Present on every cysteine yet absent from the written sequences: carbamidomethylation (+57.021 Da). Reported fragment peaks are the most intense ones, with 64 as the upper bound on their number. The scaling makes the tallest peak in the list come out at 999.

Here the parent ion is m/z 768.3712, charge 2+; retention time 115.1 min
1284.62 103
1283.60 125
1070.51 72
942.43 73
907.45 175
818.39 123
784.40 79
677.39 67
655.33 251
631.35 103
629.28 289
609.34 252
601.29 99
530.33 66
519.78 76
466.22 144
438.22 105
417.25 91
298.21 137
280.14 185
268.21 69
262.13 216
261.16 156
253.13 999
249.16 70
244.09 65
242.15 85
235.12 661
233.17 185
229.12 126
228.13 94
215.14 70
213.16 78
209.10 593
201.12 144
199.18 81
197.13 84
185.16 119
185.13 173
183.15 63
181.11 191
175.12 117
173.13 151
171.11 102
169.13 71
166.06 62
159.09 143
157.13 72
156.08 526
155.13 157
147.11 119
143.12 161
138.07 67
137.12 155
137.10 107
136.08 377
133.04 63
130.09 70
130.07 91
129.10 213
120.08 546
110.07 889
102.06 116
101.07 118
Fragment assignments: 156.08: y1 +H; 253.13: y2 +P; 907.45: y8; 1070.51: y9 +Y; 209.10: b2 +HA; 280.14: b3 +A; 466.22: b4 +W; 629.28: b5 +Y; 1283.60: b11; 138.07: y1-H2O; 235.12: y2-H2O; 262.13: b3-H2O; 181.11: a2; 438.22: a4; 601.29: a5; 201.12: int LD-CO; 229.12: int LD; 655.33: int PSEILD; 102.06: immonium E; 110.07: immonium H; 136.08: immonium Y; 159.09: immonium W
Rank 1: HAAWYPSEILDPH (confidence 0.99)
Calculated monoisotopic mass: 1534.7205 Da | Error: +4.8 ppm | Bond coverage: 6 of 12 | Precursor neutral mass: 1534.728 Da

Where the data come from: Source organism: Homo sapiens. Sample details: material: formalin-fixed paraffin-embedded tumor tissue; clinical group: diffuse large B-cell lymphoma; mixed: patient tumor and super-SILAC cell line standard; extract: tryptic peptides, strong anion exchange fractionation. Fragment ions were generated by HCD.